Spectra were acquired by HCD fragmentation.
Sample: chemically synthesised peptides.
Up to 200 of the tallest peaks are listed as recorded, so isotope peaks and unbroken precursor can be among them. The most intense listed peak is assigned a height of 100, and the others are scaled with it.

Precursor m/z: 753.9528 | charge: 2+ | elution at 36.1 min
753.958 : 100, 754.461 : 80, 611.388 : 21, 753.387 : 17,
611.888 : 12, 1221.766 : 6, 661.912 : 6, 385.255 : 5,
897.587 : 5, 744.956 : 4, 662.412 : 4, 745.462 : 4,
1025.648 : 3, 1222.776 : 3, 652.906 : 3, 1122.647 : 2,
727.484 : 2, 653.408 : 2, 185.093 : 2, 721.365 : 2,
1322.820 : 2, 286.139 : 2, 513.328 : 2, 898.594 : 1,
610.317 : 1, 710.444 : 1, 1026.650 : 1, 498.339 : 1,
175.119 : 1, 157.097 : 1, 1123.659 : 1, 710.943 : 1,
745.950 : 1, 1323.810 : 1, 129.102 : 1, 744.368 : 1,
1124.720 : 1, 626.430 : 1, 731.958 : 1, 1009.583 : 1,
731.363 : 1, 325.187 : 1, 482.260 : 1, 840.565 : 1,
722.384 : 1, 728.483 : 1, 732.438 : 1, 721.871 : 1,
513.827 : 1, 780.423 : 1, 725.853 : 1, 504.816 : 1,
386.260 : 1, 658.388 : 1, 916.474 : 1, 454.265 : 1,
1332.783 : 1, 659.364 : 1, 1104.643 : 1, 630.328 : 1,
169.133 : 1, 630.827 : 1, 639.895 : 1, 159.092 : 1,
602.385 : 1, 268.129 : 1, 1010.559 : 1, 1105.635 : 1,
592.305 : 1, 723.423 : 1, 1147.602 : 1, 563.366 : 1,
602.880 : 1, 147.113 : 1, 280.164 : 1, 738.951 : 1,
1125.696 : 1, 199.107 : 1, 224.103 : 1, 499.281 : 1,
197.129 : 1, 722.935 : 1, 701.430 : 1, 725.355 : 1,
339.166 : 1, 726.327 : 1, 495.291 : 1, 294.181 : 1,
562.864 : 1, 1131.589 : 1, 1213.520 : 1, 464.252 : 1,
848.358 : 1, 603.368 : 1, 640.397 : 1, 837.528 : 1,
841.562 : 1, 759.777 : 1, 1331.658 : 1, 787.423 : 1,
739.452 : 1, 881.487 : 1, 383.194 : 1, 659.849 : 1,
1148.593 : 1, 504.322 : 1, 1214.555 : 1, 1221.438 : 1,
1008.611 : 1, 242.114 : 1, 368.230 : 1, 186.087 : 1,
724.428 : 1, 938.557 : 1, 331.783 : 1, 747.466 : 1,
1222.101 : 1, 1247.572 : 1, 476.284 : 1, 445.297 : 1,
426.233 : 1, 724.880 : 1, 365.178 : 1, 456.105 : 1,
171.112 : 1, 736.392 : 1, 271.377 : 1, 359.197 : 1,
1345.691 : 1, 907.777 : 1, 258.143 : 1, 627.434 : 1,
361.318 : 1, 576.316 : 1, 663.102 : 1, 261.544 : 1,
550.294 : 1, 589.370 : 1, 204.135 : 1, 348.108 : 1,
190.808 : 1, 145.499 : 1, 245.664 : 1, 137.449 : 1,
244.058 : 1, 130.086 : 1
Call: SPTPVQGLTKIPIR
Match confidence: 99%
Chemical formula: C68H119N19O19; Calculated monoisotopic mass: 1505.8930 Da; Bond coverage: 12 of 13; Residues whose order the peaks leave open: P12-I13
Assignments:
157.097  a2
169.133  internal PV-28
171.112  internal GL
175.119  y1
185.093  b2
186.087  internal QG
197.129  internal PV
199.107  internal PT
258.143  a3
268.129  b3-18
286.139  b3
325.187  internal PVQ
365.178  b4-18
368.230  y3-17
383.194  b4
385.255  y3
386.260  y3 isotope
426.233  internal TPVQ
454.265  a5
464.252  b5-18
482.260  b5
495.291  internal PVQGL
498.339  y4
504.322  y9-18^2+
504.816  y9-17^2+
513.328  y9^2+
513.827  y9^2+ isotope
562.864  y10^2+
563.366  y10^2+ isotope
592.305  b6-18
602.385  y11-18^2+
602.880  y11-18^2+ isotope
610.317  b6
611.388  y11^2+
611.888  y11^2+ isotope
626.430  y5
627.434  y5 isotope
652.906  y12-18^2+
653.408  y12-18^2+ isotope
658.388  b13-17^2+
661.912  y12^2+
662.412  y12^2+ isotope
701.430  y13-18^2+
710.444  y13^2+
710.943  y13^2+ isotope
727.484  y6
728.483  y6 isotope
744.956  prec-18^2+
745.462  prec-18^2+ isotope
753.958  prec^2+
754.461  prec^2+ isotope
780.423  b8
840.565  y7
841.562  y7 isotope
881.487  b9
897.587  y8
898.594  y8 isotope
1008.611  y9-17
1009.583  b10
1025.648  y9
1026.650  y9 isotope
1104.643  b11-18
1122.647  b11
1123.659  b11 isotope
1124.720  y10
1221.766  y11
1222.776  y11 isotope
1322.820  y12
1332.783  b13